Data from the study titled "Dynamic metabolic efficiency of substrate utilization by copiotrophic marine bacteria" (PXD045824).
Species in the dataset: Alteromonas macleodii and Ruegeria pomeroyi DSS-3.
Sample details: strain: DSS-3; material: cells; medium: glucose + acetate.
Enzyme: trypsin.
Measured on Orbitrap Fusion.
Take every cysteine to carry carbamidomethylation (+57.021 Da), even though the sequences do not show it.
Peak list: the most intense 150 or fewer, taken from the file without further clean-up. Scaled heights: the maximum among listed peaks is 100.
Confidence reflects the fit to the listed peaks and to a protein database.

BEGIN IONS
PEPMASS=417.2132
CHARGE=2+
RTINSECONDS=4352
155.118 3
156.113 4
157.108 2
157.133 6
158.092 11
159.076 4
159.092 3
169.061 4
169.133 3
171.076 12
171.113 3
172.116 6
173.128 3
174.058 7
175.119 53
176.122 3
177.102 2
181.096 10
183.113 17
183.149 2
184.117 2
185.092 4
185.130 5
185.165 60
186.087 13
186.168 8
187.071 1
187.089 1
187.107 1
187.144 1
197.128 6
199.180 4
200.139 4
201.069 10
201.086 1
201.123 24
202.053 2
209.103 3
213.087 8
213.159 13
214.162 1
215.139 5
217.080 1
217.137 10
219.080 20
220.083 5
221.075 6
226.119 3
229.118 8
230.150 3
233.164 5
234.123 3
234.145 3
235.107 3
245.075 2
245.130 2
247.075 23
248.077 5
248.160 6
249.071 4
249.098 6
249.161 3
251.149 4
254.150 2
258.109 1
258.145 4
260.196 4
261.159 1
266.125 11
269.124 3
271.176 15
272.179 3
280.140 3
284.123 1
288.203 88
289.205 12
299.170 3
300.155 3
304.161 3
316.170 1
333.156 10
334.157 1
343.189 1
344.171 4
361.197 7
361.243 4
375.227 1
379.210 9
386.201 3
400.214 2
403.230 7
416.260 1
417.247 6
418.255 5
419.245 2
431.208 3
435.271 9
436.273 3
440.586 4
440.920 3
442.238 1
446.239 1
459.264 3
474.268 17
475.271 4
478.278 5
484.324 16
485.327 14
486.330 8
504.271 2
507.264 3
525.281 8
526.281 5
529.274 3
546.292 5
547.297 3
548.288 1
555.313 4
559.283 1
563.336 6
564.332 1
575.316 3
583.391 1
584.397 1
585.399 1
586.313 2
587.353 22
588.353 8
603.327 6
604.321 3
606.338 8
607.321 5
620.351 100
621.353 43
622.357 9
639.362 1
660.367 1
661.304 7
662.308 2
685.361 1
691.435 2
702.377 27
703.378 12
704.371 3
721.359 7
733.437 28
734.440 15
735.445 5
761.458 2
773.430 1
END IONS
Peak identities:
y1 +R	175.119
y2 +L	288.203
y3 +D	403.230
y4 +A	474.268
y5 +I	587.353
y6 +D	702.377
b2 +MD	247.075
y1-H2O	157.108
y1-NH3	158.092
y2-NH3	271.176
y3-NH3	386.201
a2	219.080
internal DIA	300.155
y1+i	176.122
a2+i	220.083
b2+i	248.077
y2-NH3+i	272.179
y2+i	289.205
y4+i	475.271
y5+i	588.353
y6+i	703.378
Peptide candidates:
* MDIADLR: 98%
Mods: none
Backbone bonds with an ion: 6 of 6
Protein: Transcriptional regulator, LysR family (SPOA0326, Q5LKQ5)
Position in protein: 1-7
Measured neutral mass: 832.412 Da
Order taken from the database: none